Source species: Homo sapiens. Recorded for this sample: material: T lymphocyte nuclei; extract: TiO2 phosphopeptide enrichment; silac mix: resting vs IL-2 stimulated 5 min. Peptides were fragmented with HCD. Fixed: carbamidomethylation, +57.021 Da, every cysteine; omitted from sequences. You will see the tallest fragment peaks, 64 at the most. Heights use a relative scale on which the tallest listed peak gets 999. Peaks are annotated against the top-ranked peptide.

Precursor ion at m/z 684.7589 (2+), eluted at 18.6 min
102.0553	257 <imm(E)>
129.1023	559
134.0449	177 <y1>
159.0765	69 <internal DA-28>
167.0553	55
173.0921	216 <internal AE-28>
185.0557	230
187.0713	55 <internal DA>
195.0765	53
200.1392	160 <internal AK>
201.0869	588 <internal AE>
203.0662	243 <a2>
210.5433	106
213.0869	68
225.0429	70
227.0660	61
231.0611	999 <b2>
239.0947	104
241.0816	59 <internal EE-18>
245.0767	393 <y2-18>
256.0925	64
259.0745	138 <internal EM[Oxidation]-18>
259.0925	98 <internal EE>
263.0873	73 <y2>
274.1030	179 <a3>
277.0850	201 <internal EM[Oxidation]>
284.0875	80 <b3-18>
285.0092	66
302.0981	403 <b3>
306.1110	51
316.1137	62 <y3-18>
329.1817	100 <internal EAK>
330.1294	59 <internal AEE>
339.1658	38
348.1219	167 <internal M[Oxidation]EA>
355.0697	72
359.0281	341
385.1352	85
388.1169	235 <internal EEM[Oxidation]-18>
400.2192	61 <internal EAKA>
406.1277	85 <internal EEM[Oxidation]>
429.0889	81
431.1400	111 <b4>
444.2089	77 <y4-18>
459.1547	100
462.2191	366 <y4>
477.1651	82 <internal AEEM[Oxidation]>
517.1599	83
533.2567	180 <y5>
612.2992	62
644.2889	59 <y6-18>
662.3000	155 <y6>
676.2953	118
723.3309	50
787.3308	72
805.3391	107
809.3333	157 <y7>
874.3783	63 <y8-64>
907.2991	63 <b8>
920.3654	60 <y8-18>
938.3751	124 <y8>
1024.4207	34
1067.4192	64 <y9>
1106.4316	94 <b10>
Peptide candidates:
1. DDAEEM[Oxidation]EAKAED (99%)
Chemical formula: C52H81N13O28S
Calculated monoisotopic mass: 1367.5035 Da
Share of listed intensity explained: 71%
Bond coverage: 9 of 11
Protein: Eukaryotic translation initiation factor 2 subunit 1 (EIF2S1, P05198)
Position in protein: 304-315
Taxon: Homo sapiens
Order taken from the database: K9-A10